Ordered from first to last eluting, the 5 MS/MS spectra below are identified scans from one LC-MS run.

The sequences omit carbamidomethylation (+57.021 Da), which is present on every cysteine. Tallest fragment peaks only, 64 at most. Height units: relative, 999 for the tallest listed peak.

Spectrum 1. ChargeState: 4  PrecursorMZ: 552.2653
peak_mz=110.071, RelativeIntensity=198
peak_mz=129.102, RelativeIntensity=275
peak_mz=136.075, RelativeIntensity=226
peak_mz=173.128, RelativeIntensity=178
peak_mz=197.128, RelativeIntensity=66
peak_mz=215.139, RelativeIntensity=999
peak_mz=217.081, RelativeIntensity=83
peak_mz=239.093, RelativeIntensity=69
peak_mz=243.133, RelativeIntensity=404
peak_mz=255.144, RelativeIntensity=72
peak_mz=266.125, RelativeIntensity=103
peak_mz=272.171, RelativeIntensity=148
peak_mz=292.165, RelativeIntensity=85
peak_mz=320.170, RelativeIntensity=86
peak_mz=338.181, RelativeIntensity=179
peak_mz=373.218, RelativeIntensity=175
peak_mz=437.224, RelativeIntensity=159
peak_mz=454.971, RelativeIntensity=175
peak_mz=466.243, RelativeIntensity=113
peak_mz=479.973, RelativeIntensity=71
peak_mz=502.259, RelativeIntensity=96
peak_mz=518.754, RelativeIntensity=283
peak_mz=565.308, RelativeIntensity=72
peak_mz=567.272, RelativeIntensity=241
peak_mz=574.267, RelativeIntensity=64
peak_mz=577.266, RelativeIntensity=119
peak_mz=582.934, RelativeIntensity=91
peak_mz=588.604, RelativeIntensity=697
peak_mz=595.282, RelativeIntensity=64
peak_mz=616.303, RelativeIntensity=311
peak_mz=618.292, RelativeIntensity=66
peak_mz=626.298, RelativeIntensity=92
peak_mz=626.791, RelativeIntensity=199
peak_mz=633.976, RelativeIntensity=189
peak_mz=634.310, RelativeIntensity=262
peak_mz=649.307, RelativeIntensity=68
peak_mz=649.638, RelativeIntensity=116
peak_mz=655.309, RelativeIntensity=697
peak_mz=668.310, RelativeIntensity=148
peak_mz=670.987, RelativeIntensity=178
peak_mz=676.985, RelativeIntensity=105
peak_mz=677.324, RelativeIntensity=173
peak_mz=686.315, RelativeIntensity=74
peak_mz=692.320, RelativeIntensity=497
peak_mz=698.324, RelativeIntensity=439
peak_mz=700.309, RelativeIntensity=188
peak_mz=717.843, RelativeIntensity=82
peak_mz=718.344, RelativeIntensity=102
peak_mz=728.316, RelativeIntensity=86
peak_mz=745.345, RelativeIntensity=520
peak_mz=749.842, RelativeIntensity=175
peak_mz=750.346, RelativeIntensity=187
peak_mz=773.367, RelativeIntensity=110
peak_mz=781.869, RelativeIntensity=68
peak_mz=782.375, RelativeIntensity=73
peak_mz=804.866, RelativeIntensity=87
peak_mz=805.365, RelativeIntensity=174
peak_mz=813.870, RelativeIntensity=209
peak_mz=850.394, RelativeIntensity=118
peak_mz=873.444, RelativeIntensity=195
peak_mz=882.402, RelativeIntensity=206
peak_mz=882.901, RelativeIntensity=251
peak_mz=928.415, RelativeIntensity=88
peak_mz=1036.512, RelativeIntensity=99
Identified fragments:
Imm-H 110.071
Imm-Y 136.075
a2 215.139
ES internal 217.081
b2 243.133
y2-NH3 255.144
HQ internal 266.125
y2 272.171
YK internal 292.165
SIH-H2O internal 320.170
SIH internal 338.181
y3 373.218
y7++ 437.224
SIHQ internal 466.243
y4 502.259
y8++ 518.754
y9-H2O++ 574.267
b10-NH3++ 577.266
y14+++ 588.604
y5 616.303
y15+++ 626.298
y10++ 626.791
y16+++ 655.309
y11-CH4SO++ 668.310
y17+++ 698.324
y11++ 700.309
y12-CH4SO++ 717.843
y12-CH4SO++ M+1 718.344
y6-NH3 728.316
y6 745.345
y12++ 749.842
y12++ M+1 750.346
y13-CH4SO++ 781.869
y13-CH4SO++ M+1 782.375
y13-H2O++ 804.866
y13-NH3++ 805.365
y13++ 813.870
y7 873.444
y14++ 882.402
y14++ M+1 882.901
Ranking:
  LESIHQVM[Oxidation]SEYKENETPR [0.99]
Chemical formula: C93H148N26O34S
Share of listed intensity explained: 72%
Backbone bonds with an ion: 15 of 17
Taxon: Homo sapiens
Residues the ladder does not order: S9-E10, P17-R18

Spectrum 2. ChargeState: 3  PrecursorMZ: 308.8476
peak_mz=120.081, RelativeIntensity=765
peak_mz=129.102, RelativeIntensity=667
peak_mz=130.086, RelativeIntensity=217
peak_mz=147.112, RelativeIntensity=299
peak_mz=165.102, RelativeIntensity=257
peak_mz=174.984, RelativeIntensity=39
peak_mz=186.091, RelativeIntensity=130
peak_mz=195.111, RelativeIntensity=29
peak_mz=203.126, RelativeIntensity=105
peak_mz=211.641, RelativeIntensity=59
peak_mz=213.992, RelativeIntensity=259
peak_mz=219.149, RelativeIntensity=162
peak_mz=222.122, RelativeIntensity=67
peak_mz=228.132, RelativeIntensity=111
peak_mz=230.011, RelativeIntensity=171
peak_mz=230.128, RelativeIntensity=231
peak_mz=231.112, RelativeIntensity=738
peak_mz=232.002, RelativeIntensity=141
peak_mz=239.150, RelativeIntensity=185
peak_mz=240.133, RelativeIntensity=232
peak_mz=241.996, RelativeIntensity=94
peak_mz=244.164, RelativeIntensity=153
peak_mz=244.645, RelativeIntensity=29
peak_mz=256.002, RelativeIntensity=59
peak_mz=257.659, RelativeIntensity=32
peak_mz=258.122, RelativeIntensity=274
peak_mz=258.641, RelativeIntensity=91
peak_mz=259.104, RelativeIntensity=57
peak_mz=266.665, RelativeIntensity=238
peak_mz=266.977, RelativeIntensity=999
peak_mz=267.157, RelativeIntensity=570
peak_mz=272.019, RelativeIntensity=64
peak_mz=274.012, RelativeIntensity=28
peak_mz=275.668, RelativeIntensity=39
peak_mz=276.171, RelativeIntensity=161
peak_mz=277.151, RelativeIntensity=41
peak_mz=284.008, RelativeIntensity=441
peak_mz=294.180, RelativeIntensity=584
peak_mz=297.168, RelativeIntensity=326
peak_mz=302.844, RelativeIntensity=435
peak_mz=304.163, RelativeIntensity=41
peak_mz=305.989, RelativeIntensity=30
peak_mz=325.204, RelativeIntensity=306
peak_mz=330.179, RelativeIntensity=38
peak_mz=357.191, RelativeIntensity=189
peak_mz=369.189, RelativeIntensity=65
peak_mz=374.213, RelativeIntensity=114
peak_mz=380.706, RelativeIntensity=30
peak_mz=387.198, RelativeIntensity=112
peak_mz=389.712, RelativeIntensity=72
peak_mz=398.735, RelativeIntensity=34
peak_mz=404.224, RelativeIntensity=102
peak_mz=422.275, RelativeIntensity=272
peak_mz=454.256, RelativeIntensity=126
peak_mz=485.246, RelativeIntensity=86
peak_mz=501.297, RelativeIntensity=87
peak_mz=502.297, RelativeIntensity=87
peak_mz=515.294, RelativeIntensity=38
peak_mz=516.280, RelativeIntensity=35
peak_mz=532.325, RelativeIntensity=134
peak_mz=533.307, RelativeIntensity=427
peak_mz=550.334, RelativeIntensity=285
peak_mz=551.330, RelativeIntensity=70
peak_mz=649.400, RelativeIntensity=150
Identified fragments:
Imm-F 120.081
y1-H2O 129.102
y1-NH3 130.086
y1 147.112
y3-NH3++ 203.126
y3++ 211.641
VQ internal 228.132
b2-H2O 258.122
b2-NH3 259.104
y4-NH3++ 267.157
y4++ 275.668
y2-H2O 276.171
y2-NH3 277.151
y2 294.180
precursor-H2O+++ 302.844
y5++ 325.204
b3-H2O 357.191
b6-H2O++ 380.706
b6++ 389.712
y6++ 398.735
y3 422.275
b4-H2O 485.246
y4-H2O 532.325
y4-NH3 533.307
y4 550.334
y5 649.400
Ranking:
  QFVQKFK [0.99]
Chemical formula: C45H69N11O10
Share of listed intensity explained: 51%
Backbone bonds with an ion: 6 of 6
Taxon: Homo sapiens
Residues the ladder does not order: none

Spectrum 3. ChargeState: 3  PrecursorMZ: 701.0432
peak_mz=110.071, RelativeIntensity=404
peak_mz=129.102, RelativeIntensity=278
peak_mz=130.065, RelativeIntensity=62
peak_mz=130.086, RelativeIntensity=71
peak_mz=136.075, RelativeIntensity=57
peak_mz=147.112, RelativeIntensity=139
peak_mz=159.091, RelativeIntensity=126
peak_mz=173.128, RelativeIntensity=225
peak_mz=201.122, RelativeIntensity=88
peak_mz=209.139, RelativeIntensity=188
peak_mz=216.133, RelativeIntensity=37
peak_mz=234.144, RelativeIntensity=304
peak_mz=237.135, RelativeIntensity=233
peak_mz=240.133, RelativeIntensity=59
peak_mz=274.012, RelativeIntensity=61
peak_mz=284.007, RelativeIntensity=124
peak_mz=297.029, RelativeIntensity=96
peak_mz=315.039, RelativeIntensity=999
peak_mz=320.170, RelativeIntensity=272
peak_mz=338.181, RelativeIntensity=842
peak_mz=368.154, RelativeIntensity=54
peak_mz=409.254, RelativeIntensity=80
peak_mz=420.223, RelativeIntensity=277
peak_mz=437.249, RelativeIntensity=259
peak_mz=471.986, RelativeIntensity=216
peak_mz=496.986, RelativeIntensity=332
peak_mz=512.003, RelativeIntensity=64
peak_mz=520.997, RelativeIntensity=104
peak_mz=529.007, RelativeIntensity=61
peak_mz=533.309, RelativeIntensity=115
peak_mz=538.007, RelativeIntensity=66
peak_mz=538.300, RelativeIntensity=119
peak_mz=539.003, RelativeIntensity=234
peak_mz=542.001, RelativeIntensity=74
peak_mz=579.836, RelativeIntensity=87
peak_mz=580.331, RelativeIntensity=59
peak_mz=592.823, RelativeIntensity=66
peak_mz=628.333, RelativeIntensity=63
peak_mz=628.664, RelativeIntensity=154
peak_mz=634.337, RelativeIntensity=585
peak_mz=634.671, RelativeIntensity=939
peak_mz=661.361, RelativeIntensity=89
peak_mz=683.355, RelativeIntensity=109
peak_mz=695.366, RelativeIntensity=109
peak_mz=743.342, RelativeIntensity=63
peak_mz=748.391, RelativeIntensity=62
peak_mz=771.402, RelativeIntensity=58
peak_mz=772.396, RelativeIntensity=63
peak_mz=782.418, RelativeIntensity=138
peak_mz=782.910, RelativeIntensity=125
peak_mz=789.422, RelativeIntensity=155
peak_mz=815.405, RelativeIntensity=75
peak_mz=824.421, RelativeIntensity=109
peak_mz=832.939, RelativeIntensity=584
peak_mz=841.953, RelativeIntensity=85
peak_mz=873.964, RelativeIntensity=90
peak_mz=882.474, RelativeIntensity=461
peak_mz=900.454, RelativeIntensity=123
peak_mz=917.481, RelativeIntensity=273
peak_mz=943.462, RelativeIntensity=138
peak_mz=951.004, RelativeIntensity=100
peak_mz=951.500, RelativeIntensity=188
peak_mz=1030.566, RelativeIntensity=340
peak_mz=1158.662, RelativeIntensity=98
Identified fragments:
Imm-H 110.071
y1-H2O 129.102
y1-NH3 130.086
Imm-Y 136.075
y1 147.112
Imm-W 159.091
a2 173.128
b2 201.122
HV-CO internal 209.139
y2-H2O 216.133
y2 234.144
HV internal 237.135
b3-H2O 320.170
b3 338.181
a4 409.254
y3 420.223
b4 437.249
y4 533.309
b5 538.300
y9++ 579.836
b10++ 592.823
y15+++ 634.337
y15+++ M+1 634.671
y5 661.361
b6-H2O 683.355
precursor-NH3+++ 695.366
y6-NH3 772.396
y12++ 782.418
y6 789.422
b7 815.405
y13-NH3++ 824.421
y13++ 832.939
y14-NH3++ 873.964
y14++ 882.474
y7-NH3 900.454
y7 917.481
b8 943.462
y15++ 951.004
y15++ M+1 951.500
y8 1030.566
y9 1158.662
Ranking:
  SLHVTYNQKLQQQLWSK [0.99]
Chemical formula: C95H149N27O27
Share of listed intensity explained: 73%
Backbone bonds with an ion: 14 of 16
Taxon: Homo sapiens
Residues the ladder does not order: S1-L2, Y6-N7

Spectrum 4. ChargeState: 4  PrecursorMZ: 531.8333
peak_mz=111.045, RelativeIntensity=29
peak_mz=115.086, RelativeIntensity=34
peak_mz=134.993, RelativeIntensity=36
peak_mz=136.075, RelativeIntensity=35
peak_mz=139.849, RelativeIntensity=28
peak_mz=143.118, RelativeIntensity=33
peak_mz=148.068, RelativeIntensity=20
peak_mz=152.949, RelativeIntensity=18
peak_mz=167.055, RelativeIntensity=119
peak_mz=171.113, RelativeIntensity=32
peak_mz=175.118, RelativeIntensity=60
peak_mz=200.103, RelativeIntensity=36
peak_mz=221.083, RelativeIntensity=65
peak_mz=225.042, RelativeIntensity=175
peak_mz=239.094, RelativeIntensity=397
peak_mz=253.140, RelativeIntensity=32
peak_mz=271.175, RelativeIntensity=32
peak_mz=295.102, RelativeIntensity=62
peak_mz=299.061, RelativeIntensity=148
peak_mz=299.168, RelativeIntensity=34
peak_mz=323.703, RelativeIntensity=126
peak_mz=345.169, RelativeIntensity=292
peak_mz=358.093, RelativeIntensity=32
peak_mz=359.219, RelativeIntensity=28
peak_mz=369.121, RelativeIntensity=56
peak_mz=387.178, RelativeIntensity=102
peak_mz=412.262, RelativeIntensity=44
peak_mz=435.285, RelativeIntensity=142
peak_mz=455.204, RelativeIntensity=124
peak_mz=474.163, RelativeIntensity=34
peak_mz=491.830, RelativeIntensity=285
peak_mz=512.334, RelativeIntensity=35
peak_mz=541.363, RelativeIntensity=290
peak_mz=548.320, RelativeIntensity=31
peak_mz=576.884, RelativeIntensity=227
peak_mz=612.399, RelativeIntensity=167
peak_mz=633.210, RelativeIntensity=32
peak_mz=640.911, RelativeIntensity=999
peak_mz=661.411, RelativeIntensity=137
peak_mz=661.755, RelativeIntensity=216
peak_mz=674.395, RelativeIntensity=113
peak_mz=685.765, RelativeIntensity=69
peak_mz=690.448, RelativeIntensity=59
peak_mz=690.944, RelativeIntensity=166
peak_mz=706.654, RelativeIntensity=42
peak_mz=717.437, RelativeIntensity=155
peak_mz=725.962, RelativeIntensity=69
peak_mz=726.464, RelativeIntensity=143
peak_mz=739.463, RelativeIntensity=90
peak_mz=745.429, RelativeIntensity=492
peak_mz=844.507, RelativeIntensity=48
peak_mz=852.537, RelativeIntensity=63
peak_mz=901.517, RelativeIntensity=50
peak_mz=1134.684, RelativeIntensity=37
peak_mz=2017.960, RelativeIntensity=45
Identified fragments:
a2 115.086
Imm-Y 136.075
AV-CO internal 143.118
AV internal 171.113
y1 175.118
AQ internal 200.103
AVGA internal 299.168
b4 412.262
y7++ 435.285
y8++ 491.830
y9++ 541.363
y10++ 576.884
y11++ 612.399
y12++ 640.911
y18+++ 661.411
b6 674.395
y13++ 690.448
a7 717.437
y14++ 725.962
y6-NH3 739.463
b7 745.429
b8 844.507
y7-NH3 852.537
b9 901.517
Ranking:
  AALRVYAVGAAVILAQLLRR [0.99]
Chemical formula: C97H170N30O23
Share of listed intensity explained: 57%
Backbone bonds with an ion: 11 of 19
Taxon: Homo sapiens
Residues the ladder does not order: L3-R4, V5-Y6, L14-R19

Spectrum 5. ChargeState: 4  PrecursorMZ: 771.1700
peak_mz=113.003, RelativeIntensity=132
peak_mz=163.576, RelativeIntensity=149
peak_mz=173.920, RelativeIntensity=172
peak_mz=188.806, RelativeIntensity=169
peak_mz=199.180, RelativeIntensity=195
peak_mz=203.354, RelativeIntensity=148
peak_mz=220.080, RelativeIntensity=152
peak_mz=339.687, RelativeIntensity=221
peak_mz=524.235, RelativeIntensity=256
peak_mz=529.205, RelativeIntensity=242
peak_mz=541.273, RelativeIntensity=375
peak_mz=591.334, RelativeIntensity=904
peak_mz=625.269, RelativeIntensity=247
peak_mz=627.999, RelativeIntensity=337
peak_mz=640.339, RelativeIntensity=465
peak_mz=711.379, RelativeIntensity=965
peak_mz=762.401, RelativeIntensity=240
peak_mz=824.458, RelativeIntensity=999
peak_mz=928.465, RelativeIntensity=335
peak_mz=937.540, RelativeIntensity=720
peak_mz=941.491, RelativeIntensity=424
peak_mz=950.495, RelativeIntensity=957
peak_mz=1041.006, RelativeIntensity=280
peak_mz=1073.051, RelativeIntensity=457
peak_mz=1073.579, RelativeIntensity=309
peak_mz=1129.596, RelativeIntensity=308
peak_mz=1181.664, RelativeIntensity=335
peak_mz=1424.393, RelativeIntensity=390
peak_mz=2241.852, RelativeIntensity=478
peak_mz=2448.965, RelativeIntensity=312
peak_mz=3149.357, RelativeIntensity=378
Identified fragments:
a2 199.180
y4 541.273
y10++ 591.334
y16+++ 627.999
y5 640.339
y6 711.379
y7 824.458
y8 937.540
y16++ 941.491
b17++ 950.495
y10 1181.664
Ranking:
  LLLHHANIESANKDELTPFLLAVHEQK as its M+1 isotope [0.90]
Chemical formula: C139H222N38O41
Share of listed intensity explained: 55%
Backbone bonds with an ion: 7 of 26
Taxon: Homo sapiens
Residues the ladder does not order: L1-A11, N12-T17, P18-F19, H24-K27

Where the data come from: Sample species: Homo sapiens. Protein digestion was performed with trypsin. Fragmentation method: HCD.